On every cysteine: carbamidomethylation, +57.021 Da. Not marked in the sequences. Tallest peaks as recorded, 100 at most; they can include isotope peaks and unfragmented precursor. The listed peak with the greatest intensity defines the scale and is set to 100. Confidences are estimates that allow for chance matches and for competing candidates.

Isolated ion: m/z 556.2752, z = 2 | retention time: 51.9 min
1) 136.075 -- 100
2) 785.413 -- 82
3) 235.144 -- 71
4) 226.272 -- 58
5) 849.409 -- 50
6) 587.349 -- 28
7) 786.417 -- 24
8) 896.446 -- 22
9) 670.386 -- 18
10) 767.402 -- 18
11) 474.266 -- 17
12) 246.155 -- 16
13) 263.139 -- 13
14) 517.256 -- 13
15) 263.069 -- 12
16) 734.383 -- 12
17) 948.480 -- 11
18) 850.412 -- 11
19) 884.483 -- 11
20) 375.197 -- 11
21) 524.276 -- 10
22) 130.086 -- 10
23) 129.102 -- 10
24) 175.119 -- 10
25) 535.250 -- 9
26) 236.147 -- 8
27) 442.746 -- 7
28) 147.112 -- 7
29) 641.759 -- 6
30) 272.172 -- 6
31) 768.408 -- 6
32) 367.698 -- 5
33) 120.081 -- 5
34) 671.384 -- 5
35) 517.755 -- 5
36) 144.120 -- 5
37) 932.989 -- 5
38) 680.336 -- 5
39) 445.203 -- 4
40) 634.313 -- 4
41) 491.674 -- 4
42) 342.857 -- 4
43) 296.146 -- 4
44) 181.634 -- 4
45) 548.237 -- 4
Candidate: YVDM(ox)LVEAR
How sure: almost certain
Mods: oxidation on M4
Molecular formula: C48H78N12O16S
Precursor mass error: -1.9 ppm
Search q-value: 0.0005
Observed mass: 1110.536 Da
Fragment ions:
m/z 136.075: immonium Y
m/z 175.119: y1
m/z 235.144: a2
m/z 236.147: a2 isotope
m/z 246.155: y2
m/z 263.069: int(DM(ox))
m/z 263.139: b2
m/z 367.698: y6++
m/z 375.197: y3
m/z 474.266: y4
m/z 524.276: precursor-CH4SO++
m/z 587.349: y5
m/z 670.386: y6-CH4SO
m/z 671.384: y6-CH4SO isotope
m/z 734.383: y6
m/z 785.413: y7-CH4SO
m/z 786.417: y7-CH4SO isotope
m/z 849.409: y7
m/z 850.412: y7 isotope
m/z 884.483: y8-CH4SO
m/z 948.480: y8

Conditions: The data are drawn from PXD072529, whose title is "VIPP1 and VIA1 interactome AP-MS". Organisms in this study: Synechocystis sp. PCC 6803 and Chlamydomonas reinhardtii. Experimental condition: extract: co-immunoprecipitation eluate, in-gel trypsin digest. The digestion used trypsin. Fragmentation method: HCD.